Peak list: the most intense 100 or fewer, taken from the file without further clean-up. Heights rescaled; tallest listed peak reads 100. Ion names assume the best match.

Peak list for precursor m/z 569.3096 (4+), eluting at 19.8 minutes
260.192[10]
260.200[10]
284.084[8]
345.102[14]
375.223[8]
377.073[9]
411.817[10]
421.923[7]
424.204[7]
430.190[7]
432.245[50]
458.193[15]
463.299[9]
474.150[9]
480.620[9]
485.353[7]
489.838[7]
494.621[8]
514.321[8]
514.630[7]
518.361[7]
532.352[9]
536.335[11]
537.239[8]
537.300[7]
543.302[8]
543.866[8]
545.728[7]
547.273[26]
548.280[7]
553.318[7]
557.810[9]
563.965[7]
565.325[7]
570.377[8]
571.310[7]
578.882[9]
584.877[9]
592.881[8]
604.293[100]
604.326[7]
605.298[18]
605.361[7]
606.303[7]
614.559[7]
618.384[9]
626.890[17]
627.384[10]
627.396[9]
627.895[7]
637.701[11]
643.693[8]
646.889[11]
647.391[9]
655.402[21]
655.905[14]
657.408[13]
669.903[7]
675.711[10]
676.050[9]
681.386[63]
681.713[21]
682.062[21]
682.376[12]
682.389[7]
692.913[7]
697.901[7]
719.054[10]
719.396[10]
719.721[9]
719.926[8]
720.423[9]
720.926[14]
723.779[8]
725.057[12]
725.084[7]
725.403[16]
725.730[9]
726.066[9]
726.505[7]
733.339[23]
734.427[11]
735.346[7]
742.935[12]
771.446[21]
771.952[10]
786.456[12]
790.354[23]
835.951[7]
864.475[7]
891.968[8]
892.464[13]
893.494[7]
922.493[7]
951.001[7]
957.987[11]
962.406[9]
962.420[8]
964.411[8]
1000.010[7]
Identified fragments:
| m/z | ion |
|---|---|
| 260.200 | y2 +LK |
| 375.223 | y3 +D |
| 432.245 | y4 +G |
| 547.273 | y5 +D |
| 604.293 | y6 +G |
| 733.339 | y7 +E |
| 790.354 | y8 +G |
| 962.406 | y10 +GD |
| 545.728 | y11++ +Q |
| 643.693 | y18+++ |
| 681.386 | y19+++ +L |
| 725.057 | y20+++ +M |
| 536.335 | b9++ |
| 592.881 | b10++ +I |
| 742.935 | b13++ +QGD |
| 771.446 | b14++ +G |
| 514.630 | b14+++ |
| 835.951 | b15++ +E |
| 864.475 | b16++ +G |
| 734.427 | b13-NH3++ |
| 345.102 | int(GDGD) |
| 514.321 | int(MLLR) |
| 548.280 | y5 isotope |
| 605.298 | y6 isotope |
| 606.303 | y6 2nd isotope |
| 771.952 | b14++ isotope |
Top candidate: TMLLRIKKSIQGDGEGDGDLK 99%
Chemical formula: C96H168N28O33S | Monoisotopic mass: 2273.2049 Da | Precursor error: +1.9 ppm | Share of listed intensity explained: 41% | Bonds covered: 13 of 20 | Order taken from the database: L4-S9, G12-D13, L20-K21

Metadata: Organism of origin: Mus musculus. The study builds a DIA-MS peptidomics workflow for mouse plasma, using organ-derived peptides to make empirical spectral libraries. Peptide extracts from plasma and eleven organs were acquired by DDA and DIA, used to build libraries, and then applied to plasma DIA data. Sample details: material: cerebellum; extract: endogenous peptide extract. Take into account that no protease digestion was applied to these peptides. For these measurements the instrument was timsTOF HT.